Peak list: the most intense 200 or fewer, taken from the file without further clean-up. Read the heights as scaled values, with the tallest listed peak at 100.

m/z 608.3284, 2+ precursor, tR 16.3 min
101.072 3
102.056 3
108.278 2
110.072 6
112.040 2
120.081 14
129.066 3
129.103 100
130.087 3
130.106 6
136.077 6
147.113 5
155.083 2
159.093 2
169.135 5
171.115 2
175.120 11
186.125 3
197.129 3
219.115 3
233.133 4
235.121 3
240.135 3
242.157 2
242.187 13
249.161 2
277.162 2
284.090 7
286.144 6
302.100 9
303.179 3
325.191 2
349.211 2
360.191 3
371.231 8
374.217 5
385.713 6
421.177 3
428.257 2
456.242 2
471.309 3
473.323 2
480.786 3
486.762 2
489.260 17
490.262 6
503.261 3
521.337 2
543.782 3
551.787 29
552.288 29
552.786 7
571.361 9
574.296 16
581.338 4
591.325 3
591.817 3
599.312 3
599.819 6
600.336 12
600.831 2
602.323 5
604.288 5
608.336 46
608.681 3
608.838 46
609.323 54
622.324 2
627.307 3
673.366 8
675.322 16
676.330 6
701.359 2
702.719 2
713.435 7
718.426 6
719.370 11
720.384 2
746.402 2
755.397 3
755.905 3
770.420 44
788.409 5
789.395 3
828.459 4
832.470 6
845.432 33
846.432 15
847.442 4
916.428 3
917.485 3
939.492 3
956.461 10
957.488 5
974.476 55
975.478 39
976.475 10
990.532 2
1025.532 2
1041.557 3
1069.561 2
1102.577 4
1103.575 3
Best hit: IKEGLADWQR, probability 0.99
PTMs: none
Molecular formula: C54H86N16O16
Mass error: +1.2 ppm
Explained intensity: 37%
Protein match: Hydrogenase expression/formation protein HypD (DEACI_0829, A0A8S0XVB3)
Location: 28-37
Organism: Acididesulfobacillus acetoxydans
Residues whose order the peaks leave open: none
Peak identities: y8 (974.476) | y8 iso1 (975.478) | y7 (845.432) | y9(2+) iso1 (552.288) | y9(2+) (551.787) | y3 (489.260) | y5 (675.322) | y7 iso1 (846.432) | b2 (242.187) | y1 (175.120) | y8 iso2 (976.475) | y8-H2O (956.461) | b3 (371.231) | y9(2+) iso2 (552.786) | parent-NH3(2+) (599.819) | y5 iso1 (676.330) | y3 iso1 (490.262) | y4 (604.288) | y6 (788.409) | y9 (1102.577) | y7 iso2 (847.442) | y2 (303.179) | imm(Q) (101.072) | b9 (1041.557) | imm(E) (102.056) | y9 iso1 (1103.575) | b4 (428.257) | imm(W) (159.093)

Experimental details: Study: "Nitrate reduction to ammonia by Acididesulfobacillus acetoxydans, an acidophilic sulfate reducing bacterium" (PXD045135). The specimen is from Acididesulfobacillus acetoxydans. The sample: strain: DSM 29876; material: cells; medium: anoxic basal medium with glycerol and yeast extract; time: mid-exponential phase; treatment: sulfate as electron acceptor (20 mM sulfate). Protein digestion was performed with trypsin. Tandem mass spectra were obtained on Orbitrap Exploris 480 by means of HCD fragmentation.